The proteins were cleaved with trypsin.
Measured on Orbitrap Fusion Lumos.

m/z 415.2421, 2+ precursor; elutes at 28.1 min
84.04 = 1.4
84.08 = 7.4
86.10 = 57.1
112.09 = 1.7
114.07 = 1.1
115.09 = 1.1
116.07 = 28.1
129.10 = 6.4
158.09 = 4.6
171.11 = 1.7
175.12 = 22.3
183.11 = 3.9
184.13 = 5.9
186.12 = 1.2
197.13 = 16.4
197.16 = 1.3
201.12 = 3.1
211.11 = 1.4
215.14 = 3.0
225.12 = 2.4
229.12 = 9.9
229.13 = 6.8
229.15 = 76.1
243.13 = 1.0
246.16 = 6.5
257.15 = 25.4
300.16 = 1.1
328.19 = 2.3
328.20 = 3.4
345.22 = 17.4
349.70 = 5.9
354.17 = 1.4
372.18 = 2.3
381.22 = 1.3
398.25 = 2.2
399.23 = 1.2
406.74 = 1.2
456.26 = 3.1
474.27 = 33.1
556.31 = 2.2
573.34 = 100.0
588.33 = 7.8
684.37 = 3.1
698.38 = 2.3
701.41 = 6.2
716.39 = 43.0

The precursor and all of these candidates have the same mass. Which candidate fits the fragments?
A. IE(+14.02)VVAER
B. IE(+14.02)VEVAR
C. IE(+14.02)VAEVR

Answer: B (IE(+14.02)VEVAR). Number of matched b and y ions: 5 for A, 7 for B and 5 for C.

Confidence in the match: probable
Interpreted peaks:
  84.04 immonium E-H2O
  86.10 immonium L/I
  112.09 immonium R-NH3
  158.09 y1-NH3
  171.11 int. VA
  175.12 y1
  201.12 int. VE-CO
  211.11 int. VE-H2O
  215.14 int. E(+14.02)V-CO
  225.12 int. E(+14.02)V-H2O
  229.12 int. VE
  229.13 y2-NH3
  229.15 a2
  243.13 int. E(+14.02)V
  246.16 y2
  257.15 b2
  300.16 int. EVA
  328.19 int. VEV
  328.20 y3-NH3
  345.22 y3
  349.70 y6-H2O^2
  354.17 int. E(+14.02)VE-H2O
  372.18 int. E(+14.02)VE
  456.26 y4-H2O
  474.27 y4
  556.31 y5-NH3
  573.34 y5
  698.38 y6-H2O
  716.39 y6